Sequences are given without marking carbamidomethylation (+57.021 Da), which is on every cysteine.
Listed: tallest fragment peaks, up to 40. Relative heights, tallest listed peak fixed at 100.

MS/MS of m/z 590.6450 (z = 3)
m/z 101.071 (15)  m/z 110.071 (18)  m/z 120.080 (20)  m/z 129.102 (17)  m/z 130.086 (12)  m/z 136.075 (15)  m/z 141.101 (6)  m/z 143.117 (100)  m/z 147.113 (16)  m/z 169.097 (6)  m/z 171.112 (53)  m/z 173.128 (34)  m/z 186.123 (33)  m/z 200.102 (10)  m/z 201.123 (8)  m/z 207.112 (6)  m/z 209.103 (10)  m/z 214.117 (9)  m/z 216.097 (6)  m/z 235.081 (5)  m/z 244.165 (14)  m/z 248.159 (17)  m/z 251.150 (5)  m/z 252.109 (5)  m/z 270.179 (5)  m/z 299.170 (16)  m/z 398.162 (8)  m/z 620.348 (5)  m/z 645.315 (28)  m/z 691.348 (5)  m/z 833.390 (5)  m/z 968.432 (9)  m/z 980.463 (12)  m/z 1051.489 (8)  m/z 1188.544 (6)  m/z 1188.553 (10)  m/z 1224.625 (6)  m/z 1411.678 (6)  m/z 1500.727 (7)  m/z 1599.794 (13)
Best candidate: AVVAQIHAFSTPANDTK
Confidence: 99%
Modifications: none | Monoisotopic mass: 1768.9108 Da | Backbone bonds with an ion: 9 of 16 | Residues whose order the peaks leave open: A1-V2, A4-I6, S10-T11, P12-D15
Fragment ions: a2 (143.117), b2 (171.112), y6 (645.315), imm F (120.080), imm H (110.071), y2 (248.159), y1-H2O (129.102), y1 (147.113), internal VAQ (299.170), imm Q (101.071), y15 (1599.794), y9 (980.463), y1-NH3 (130.086), internal AQ (200.102), y11 (1188.553), internal HA (209.103), y10 (1051.489), internal PAND (398.162), y14 (1500.727), internal PA (169.097), y13-H2O (1411.678), internal PA-CO (141.101), y8 (833.390), b3 (270.179), internal IH (251.150)

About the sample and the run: Protein digestion was performed with trypsin. The mass spectrometer was Q Exactive. Fragment peaks have been charge-reduced to 1+ wherever their charge could be determined.